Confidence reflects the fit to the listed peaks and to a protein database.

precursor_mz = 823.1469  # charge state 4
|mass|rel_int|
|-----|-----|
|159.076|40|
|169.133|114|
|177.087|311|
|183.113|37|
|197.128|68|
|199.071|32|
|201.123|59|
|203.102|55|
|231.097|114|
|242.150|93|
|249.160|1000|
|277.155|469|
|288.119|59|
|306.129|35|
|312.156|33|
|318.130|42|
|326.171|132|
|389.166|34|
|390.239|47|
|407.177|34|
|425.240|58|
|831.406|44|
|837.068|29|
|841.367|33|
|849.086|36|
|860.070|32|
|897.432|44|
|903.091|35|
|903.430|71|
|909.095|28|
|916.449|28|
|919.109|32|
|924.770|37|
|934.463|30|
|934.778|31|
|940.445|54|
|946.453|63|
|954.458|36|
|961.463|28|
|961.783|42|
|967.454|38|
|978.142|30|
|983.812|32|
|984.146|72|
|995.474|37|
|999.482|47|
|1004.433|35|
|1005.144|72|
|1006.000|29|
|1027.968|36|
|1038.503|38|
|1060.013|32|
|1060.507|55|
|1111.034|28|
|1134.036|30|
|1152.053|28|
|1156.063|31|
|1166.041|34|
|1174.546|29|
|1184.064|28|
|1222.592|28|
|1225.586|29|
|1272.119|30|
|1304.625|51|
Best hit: LYLQM[Oxidation]WEHYAAGNKPDHM[Oxidation]IKPVEVTESA, 90%
Modifications: oxidation on M5 and oxidation on M18
Error: +0.0 ppm
Intensity explained: 72%
Bond coverage: 10 of 27
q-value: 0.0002
Protein: UDP-N-acetylglucosamine--peptide N-acetylglucosaminyltransferase 110 kDa subunit (OGT, O15294)
Measured neutral mass: 3288.558 Da
Order not shown by the fragments: L1-Y2, M5-A11, G12-D16, H17-I19, P21-V24, S27-A28
Identified fragments: 249.160 -> a2, 277.155 -> b2, 177.087 -> y2, 326.171 -> int(PVE), 231.097 -> int(TE), 169.133 -> int(PV-CO), 242.150 -> int(LQ), 1005.144 -> y26³⁺, 197.128 -> int(PV), 201.123 -> int(VT), 288.119 -> y3-H2O, 425.240 -> int(PVEV), 203.102 -> int(TE-CO), 1304.625 -> y23-NH3²⁺, 390.239 -> b3, 831.406 -> y8, 897.432 -> y16-NH3²⁺, 318.130 -> int(TES), 159.076 -> y2-H2O, 967.454 -> b16²⁺, 1038.503 -> b26³⁺, 995.474 -> b25³⁺, 183.113 -> int(VT-H2O), 924.770 -> y24³⁺, 306.129 -> y3, 389.166 -> y4-H2O, 407.177 -> y4, 1166.041 -> b19²⁺, 934.463 -> y17²⁺, 961.463 -> y18-NH3²⁺

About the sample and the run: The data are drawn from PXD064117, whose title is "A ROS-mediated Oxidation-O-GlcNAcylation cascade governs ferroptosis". The sample is from Homo sapiens. FOXK2 immunoprecipitates digested by S-Trap with trypsin/LysC; OGT gel bands in-gel trypsin digested, C8 ZipTip cleanup. nanoAcquity UPLC C18 nanoLC on Orbitrap Fusion Lumos; HCD-product-dependent EThcD for FOXK2, HCD for OGT. The sample: material: gel band of OGT protein; extract: SDS-PAGE in-gel trypsin digest. Proteolytic enzyme: trypsin. MS/MS on Orbitrap Fusion Lumos, fragmentation by HCD.